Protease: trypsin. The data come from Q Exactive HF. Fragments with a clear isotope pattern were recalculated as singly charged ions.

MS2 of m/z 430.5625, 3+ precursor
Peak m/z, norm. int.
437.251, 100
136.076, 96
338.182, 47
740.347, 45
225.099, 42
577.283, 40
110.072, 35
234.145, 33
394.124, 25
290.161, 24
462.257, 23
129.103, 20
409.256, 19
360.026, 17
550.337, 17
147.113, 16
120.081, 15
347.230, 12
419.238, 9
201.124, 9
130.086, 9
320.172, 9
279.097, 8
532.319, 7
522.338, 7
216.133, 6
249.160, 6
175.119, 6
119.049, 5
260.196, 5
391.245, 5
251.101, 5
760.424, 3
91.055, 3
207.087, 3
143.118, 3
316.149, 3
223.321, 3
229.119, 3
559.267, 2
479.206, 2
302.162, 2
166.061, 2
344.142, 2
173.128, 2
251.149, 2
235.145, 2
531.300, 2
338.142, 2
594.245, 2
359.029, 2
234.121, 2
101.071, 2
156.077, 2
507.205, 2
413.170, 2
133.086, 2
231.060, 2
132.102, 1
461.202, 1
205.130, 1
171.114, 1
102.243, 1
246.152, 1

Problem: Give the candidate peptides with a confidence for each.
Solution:
1. HSLVIYDDLSK (confidence 0.99)

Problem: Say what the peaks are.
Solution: Imm-H (110.072); y1-H2O (129.103); y1-NH3 (130.086); Imm-Y (136.076); y1 (147.113); SL-CO internal (173.128); SL internal (201.124); b2-H2O (207.087); y2-H2O (216.133); b2 (225.099); DL internal (229.119); DD internal (231.060); y2 (234.145); YD-CO internal (251.101); YD internal (279.097); DLS internal (316.149); b3-H2O (320.172); b3 (338.182); y3 (347.230); YDD internal (394.124); a4 (409.256); b4-H2O (419.238); b4 (437.251); y4 (462.257); IYDD internal (507.205); a5 (522.338); b5 (550.337); y5 (577.283); y6 (740.347)

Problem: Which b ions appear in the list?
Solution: b2, b3, b4 and b5.

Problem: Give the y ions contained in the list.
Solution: y1, y2, y3, y4, y5 and y6.

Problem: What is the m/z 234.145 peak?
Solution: m/z 234.145: y2, the last 2 residues (SK), charge 1+.

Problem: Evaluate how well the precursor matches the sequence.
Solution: The computed m/z is 430.5627; the error is therefore -0.5 ppm.